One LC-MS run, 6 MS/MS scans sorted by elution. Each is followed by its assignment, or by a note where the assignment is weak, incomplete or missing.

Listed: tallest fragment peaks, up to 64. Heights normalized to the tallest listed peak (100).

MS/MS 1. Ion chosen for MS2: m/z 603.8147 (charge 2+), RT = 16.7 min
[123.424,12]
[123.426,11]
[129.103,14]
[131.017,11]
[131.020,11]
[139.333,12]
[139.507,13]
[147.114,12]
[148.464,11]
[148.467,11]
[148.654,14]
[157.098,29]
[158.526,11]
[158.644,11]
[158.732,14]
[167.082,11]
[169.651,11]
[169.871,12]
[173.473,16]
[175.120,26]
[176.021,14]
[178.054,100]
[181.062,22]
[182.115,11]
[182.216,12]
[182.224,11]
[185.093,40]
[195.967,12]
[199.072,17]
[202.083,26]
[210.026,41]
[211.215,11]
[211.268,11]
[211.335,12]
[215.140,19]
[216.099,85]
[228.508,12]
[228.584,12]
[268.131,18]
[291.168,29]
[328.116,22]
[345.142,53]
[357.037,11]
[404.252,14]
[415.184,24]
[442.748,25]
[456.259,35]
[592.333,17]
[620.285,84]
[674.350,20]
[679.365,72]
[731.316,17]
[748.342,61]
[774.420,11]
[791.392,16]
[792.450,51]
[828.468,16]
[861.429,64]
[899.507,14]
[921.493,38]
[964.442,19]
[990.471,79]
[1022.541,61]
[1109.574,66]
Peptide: PSTEISSTIGSK
Probability correct: 0.99
What each peak is: [(679.365, "y7"), (1109.574, "y11"), (1022.541, "y10"), (792.450, "y8"), (185.093, "b2"), (921.493, "y9"), (157.098, "a2"), (291.168, "y3"), (415.184, "b4"), (268.131, "b3-H2O"), (592.333, "y6"), (404.252, "y4"), (129.103, "y1-H2O"), (147.114, "y1"), (167.082, "b2-H2O")]

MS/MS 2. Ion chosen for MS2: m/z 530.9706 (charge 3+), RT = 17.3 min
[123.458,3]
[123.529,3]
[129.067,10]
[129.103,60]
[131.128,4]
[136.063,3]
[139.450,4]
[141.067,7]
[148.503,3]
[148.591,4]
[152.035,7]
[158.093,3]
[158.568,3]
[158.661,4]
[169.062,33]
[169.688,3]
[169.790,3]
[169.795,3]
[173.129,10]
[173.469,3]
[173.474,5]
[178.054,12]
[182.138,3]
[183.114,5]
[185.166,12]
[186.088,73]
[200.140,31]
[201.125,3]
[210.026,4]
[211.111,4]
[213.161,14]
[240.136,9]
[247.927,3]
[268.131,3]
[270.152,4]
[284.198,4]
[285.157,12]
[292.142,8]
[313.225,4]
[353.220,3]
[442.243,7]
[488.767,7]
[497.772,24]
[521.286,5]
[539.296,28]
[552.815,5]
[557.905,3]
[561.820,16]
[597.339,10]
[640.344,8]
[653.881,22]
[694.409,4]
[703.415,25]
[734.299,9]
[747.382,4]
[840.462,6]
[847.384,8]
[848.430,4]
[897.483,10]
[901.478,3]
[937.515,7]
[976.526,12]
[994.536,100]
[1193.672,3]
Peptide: GQVLAKPGSITPH(+57.02)TK
Probability correct: 0.75
What each peak is: [(994.536, "y9"), (186.088, "b2"), (129.103, "y1-H2O"), (169.062, "b2-NH3"), (200.140, "internal AK"), (539.296, "y4"), (703.415, "y13^2"), (497.772, "y9^2"), (653.881, "y12^2"), (561.820, "y10^2"), (213.161, "internal VL"), (976.526, "y9-H2O"), (185.166, "internal VL-CO"), (285.157, "b3"), (597.339, "y11^2"), (173.129, "internal SI-CO"), (897.483, "y8"), (640.344, "y5"), (292.142, "internal PH(+57.02)"), (488.767, "y9-H2O^2"), (442.243, "y3"), (840.462, "y7"), (552.815, "y10-H2O^2"), (183.114, "internal SI-H2O"), (521.286, "y4-H2O"), (284.198, "internal VLA"), (270.152, "y4^2"), (313.225, "internal LAK"), (694.409, "y13-H2O^2"), (201.125, "internal SI"), (1193.672, "y11"), (268.131, "b3-NH3"), (158.093, "a2")]

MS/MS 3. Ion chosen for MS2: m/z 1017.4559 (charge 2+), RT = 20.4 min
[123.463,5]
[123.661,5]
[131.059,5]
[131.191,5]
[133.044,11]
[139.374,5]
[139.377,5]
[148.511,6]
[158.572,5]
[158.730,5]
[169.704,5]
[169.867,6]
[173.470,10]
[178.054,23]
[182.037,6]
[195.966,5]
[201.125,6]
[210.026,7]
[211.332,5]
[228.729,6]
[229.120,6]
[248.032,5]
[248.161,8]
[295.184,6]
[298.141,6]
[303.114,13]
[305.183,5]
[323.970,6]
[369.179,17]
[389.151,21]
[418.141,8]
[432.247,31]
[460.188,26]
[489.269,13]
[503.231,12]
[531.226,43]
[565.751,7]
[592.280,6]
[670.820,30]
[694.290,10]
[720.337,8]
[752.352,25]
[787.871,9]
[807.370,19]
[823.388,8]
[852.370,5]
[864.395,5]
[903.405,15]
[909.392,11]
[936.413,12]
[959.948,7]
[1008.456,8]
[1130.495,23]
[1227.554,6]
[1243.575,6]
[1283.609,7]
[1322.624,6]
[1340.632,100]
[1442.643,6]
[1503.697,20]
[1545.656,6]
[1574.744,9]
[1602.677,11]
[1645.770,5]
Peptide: DLC(+57.02)AAYPLH(+57.02)ESGAC(+57.02)PSTK
Probability correct: 0.75
What each peak is: [(1340.632, "y12"), (531.226, "b5"), (432.247, "y4"), (670.820, "y12^2"), (460.188, "b4"), (752.352, "y13^2"), (1130.495, "y10"), (389.151, "b3"), (1503.697, "y13"), (807.370, "y8"), (903.405, "y16^2"), (303.114, "internal C(+57.02)AA"), (936.413, "y9"), (503.231, "a5"), (133.044, "immonium C(cam)"), (1602.677, "b14"), (694.290, "b6"), (787.871, "y14^2"), (1574.744, "y14"), (720.337, "y7"), (248.161, "y2"), (1008.456, "parent-H2O^2"), (823.388, "y15^2"), (565.751, "y10^2"), (959.948, "y17^2"), (1322.624, "y12-H2O"), (229.120, "b2"), (1243.575, "y11"), (592.280, "y5"), (201.125, "a2"), (1227.554, "b10"), (1442.643, "b13"), (1645.770, "y15")]

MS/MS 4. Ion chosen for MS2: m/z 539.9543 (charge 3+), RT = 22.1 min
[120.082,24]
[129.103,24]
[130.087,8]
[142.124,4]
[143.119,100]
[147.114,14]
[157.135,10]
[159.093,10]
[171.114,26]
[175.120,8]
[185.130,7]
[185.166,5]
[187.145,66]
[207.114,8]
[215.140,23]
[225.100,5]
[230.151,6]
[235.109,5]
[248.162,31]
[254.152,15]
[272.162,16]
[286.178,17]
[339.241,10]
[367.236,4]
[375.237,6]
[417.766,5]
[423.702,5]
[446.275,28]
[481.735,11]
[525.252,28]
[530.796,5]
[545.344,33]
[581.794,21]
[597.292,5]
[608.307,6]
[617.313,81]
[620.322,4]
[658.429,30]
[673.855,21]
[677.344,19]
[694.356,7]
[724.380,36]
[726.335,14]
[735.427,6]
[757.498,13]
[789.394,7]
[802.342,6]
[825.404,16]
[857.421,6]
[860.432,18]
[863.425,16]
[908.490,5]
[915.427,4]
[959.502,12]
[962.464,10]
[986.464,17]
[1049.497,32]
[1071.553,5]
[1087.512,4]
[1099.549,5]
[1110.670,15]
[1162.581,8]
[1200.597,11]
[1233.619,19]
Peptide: GITIAISHVEYE(+57.02)TK
Probability correct: 0.70
What each peak is: [(143.119, "a2"), (617.313, "y10^2"), (187.145, "internal IT-CO"), (724.380, "y12^2"), (1049.497, "y8"), (248.162, "y2"), (525.252, "y8^2"), (171.114, "b2"), (129.103, "y1-H2O"), (215.140, "internal IT"), (673.855, "y11^2"), (581.794, "y9^2"), (1233.619, "y10"), (286.178, "internal TIA"), (825.404, "y6"), (272.162, "b3"), (254.152, "b3-H2O"), (726.335, "y5"), (147.114, "y1"), (481.735, "y7^2"), (962.464, "y7"), (157.135, "internal IA-CO"), (130.087, "y1-NH3"), (1162.581, "y9"), (185.130, "internal IA"), (608.307, "y10-H2O^2"), (230.151, "y2-H2O"), (225.100, "internal SH"), (597.292, "y4"), (367.236, "b4-H2O")]

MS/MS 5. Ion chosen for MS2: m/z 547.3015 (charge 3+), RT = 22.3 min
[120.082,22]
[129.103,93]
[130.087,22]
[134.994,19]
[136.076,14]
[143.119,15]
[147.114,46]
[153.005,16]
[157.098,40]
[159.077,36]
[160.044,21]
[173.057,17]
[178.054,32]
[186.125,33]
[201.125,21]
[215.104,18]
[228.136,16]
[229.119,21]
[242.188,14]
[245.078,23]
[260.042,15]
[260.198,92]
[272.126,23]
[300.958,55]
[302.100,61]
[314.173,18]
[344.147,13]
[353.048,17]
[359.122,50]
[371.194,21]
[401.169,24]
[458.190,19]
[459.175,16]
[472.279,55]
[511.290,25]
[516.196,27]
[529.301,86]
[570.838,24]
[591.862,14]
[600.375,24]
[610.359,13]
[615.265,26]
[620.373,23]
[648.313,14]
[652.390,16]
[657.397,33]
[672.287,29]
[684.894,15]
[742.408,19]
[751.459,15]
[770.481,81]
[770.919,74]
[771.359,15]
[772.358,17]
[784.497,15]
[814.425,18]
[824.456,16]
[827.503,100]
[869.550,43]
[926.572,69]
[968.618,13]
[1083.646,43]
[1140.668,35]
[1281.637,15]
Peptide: VGDEVDVVGIKPD(+57.02)IK
Probability correct: 0.35
Alternatives: VGDEVD(+57.02)VVGIKPDIK (0.30); VGDEVDVVGIK(+57.02)PDIK (0.05)
What each peak is (best match): [(827.503, "y7"), (129.103, "a2"), (260.198, "y2"), (529.301, "y4"), (770.481, "y6"), (770.919, "y14^2"), (926.572, "y8"), (302.100, "internal GDE"), (147.114, "y1"), (157.098, "b2"), (1140.668, "y10"), (657.397, "y5"), (615.265, "b6"), (511.290, "y4-H2O"), (570.838, "y10^2"), (401.169, "b4"), (272.126, "b3"), (245.078, "internal DE"), (620.373, "y11^2"), (130.087, "y1-NH3"), (371.194, "internal DVVG"), (229.119, "internal EV"), (201.125, "internal EV-CO"), (742.408, "y13^2"), (314.173, "internal VDV"), (215.104, "internal VD"), (173.057, "internal GD"), (459.175, "internal DEVD"), (684.894, "y12^2"), (242.188, "y2-H2O"), (344.147, "internal DEV")]

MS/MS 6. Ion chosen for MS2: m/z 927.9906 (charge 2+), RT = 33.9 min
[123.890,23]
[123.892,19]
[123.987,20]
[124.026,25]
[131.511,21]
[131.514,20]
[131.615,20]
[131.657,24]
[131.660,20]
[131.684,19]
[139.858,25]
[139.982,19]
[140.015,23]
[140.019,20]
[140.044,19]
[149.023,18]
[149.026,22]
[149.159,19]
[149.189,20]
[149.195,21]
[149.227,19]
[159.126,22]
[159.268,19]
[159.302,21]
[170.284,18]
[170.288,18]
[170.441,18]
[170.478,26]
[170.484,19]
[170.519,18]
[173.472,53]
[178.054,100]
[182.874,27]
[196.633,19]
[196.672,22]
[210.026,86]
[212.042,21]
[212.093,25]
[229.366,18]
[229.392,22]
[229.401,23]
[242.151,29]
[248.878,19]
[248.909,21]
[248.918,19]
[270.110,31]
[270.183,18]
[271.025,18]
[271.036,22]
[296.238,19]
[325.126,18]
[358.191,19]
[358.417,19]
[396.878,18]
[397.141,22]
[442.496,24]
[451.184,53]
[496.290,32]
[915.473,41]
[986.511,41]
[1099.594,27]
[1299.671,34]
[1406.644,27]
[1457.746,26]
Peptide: GVIQSAAELAGGYAAHNLL
Probability correct: 0.90
What each peak is: [(915.473, "y9"), (986.511, "y10"), (1299.671, "y13"), (496.290, "y4"), (1099.594, "y11"), (1457.746, "y15"), (270.183, "b3")]

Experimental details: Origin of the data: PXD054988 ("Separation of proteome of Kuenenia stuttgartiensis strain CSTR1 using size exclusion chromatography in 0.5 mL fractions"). The material is from Candidatus Kuenenia stuttgartensis. Recorded for this sample: run type: fraction series; strain: CSTR1; material: cell extract; extract: size exclusion fraction F18 (0.5 mL); fraction: F18. The sample was digested using trypsin. Acquisition: HCD on Orbitrap Fusion.